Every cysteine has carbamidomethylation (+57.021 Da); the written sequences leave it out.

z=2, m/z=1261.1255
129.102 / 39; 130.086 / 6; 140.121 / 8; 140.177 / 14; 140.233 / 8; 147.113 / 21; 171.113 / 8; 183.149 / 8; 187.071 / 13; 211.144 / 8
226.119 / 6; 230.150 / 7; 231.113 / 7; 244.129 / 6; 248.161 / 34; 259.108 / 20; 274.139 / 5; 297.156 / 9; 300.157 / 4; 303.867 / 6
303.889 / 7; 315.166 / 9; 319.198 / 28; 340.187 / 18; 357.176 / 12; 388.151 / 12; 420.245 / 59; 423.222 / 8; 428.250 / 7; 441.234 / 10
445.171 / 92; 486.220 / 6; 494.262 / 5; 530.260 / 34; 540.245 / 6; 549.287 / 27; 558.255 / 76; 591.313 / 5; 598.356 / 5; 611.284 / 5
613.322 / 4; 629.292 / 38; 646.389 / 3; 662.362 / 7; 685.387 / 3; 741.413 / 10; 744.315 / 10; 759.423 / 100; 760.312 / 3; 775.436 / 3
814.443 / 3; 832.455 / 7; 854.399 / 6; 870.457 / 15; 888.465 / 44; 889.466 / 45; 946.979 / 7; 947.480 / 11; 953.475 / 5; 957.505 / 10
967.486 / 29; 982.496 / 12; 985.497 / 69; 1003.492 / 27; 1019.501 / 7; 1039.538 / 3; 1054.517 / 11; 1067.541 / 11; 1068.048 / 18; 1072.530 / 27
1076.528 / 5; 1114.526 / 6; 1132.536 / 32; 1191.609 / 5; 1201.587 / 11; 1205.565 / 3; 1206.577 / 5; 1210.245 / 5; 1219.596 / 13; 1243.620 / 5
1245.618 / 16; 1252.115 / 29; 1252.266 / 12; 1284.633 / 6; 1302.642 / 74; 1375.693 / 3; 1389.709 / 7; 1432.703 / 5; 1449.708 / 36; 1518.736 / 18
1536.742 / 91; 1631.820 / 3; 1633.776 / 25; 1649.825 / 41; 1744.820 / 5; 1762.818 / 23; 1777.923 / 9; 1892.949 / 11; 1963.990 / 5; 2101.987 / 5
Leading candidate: [-17.0265]-QFEGLADKLSFGLEDEPLETATK
Confidence in the match: 99%
Chemical formula: C113H173N25O40 | Intensity explained: 90% | From protein: Erlin-2 (ERLIN2, O94905) | Residues: 315-337 | Species: Homo sapiens
Ion assignments: y1-H2O = 129.102, y1-NH3 = 130.086, y1 = 147.113, internal GL = 171.113, internal PL-CO = 183.149, internal EG = 187.071, internal PL = 211.144, y2-H2O = 230.150, a2 = 231.113, internal DK = 244.129, y2 = 248.161, b2 = 259.108, internal TAT = 274.139, internal EGL = 300.157, internal ADK = 315.166, y3 = 319.198, internal EPL = 340.187, internal GLAD = 357.176, b3 = 388.151, y4 = 420.245, internal LADK = 428.250, internal PLET = 441.234, b4 = 445.171, a5 = 530.260, b5-H2O = 540.245, y5 = 549.287, b5 = 558.255, b6-H2O = 611.284, internal PLETAT = 613.322, b6 = 629.292, y7-H2O = 741.413, b7 = 744.315, y7 = 759.423, b8-H2O = 854.399, y8-H2O = 870.457, y8 = 888.465, y16(2+) = 889.466, y17(2+) = 946.979, y17(2+) iso1 = 947.480, a9 = 957.505, b9-H2O = 967.486, y18(2+) = 982.496, b9 = 985.497, y9 = 1003.492, b10-H2O = 1054.517, y20(2+) = 1067.541, y20(2+) iso1 = 1068.048, b10 = 1072.530, y10-H2O = 1114.526, y10 = 1132.536, a11 = 1191.609, b11-H2O = 1201.587, b11 = 1219.596, y11 = 1245.618, precursor-H2O(2+) = 1252.115, y12-H2O = 1284.633, y12 = 1302.642, b13 = 1389.709, y13 = 1449.708, b14 = 1518.736, y14 = 1536.742, y15-H2O = 1631.820, b15 = 1633.776, y15 = 1649.825, b16-H2O = 1744.820, b16 = 1762.818, y16 = 1777.923, y17 = 1892.949, y18 = 1963.990, b19 = 2101.987

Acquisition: Sample: Homo sapiens. Sample details: material: right atrium biopsy; clinical group: mitral valve regurgitation; fraction: 7. Digestion protease: trypsin. Instrument used: Q Exactive. Fragmentation used: HCD.